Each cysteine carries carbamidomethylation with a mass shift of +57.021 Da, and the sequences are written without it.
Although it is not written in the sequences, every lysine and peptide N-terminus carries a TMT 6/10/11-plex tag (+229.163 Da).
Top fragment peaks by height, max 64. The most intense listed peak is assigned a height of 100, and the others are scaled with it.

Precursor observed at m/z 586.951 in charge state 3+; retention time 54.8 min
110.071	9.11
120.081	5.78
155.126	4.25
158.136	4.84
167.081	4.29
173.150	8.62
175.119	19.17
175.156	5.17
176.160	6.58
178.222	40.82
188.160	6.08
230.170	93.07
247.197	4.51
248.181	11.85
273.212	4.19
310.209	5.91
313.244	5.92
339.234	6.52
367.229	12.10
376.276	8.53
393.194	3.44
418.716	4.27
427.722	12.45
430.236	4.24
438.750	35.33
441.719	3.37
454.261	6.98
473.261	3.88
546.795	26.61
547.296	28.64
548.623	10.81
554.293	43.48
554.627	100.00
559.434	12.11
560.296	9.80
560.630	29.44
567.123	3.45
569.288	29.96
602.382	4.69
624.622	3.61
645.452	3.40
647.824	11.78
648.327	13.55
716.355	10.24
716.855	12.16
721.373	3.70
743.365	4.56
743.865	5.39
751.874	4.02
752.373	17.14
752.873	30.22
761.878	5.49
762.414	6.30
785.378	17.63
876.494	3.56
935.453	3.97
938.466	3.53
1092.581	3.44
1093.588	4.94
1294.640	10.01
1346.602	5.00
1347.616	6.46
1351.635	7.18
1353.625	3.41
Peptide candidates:
1) HSDFS[+79.9663]PCSKR - 99%
Mods: phosphorylation on S5 | Elemental formula: C66[13C]8H118N19[15N]2O24PS | Calculated monoisotopic mass: 1757.8326 Da | Matched intensity: 50% | Cleavages seen: 7 of 9 | Protein's organism: Mus musculus | Stretches of unproven order: P6-C7, S8-K9
Ion assignments:
110.071	9.11 H immonium
120.081	5.78 F immonium
155.126	4.25 n/a
158.136	4.84 n/a
167.081	4.29 n/a
173.150	8.62 n/a
175.119	19.17 y1
175.156	5.17 n/a
176.160	6.58 n/a
178.222	40.82 n/a
188.160	6.08 n/a
230.170	93.07 intact tag
247.197	4.51 n/a
248.181	11.85 n/a
273.212	4.19 n/a
310.209	5.91 y3^2
313.244	5.92 n/a
339.234	6.52 a1
367.229	12.10 b1
376.276	8.53 n/a
393.194	3.44 b5-98^2
418.716	4.27 n/a
427.722	12.45 n/a
430.236	4.24 y5-17^2
438.750	35.33 y5^2
441.719	3.37 b6-98^2
454.261	6.98 b2
473.261	3.88 y6-98^2
546.795	26.61 y7-98^2
547.296	28.64 y7-98^2 13C
548.623	10.81 n/a
554.293	43.48 parent-98^3
554.627	100.00 n/a
559.434	12.11 n/a
560.296	9.80 n/a
560.630	29.44 n/a
567.123	3.45 n/a
569.288	29.96 b3
602.382	4.69 y3-17
624.622	3.61 n/a
645.452	3.40 n/a
647.824	11.78 y9-98^2
648.327	13.55 y9-98^2 13C
716.355	10.24 b4
716.855	12.16 n/a
721.373	3.70 n/a
743.365	4.56 n/a
743.865	5.39 n/a
751.874	4.02 n/a
752.373	17.14 n/a
752.873	30.22 n/a
761.878	5.49 n/a
762.414	6.30 y4-17
785.378	17.63 b5-98
876.494	3.56 y5
935.453	3.97 n/a
938.466	3.53 n/a
1092.581	3.44 y7-98
1093.588	4.94 n/a
1294.640	10.01 y9-98
1346.602	5.00 n/a
1347.616	6.46 n/a
1351.635	7.18 n/a
1353.625	3.41 n/a

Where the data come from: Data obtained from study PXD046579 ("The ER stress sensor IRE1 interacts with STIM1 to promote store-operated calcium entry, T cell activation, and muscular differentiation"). The analysed material came from Mus musculus. Sample details: strain: mouse embryonic fibroblasts; material: cells; medium: 25 mM glucose medium; extract: Fe-NTA phosphopeptide enrichment; mixed genotypes: IRE1 knockout and IRE1 knockout with IRE1-HA re-expression. Digestion enzyme: trypsin. Instrument: Orbitrap Fusion Lumos, HCD.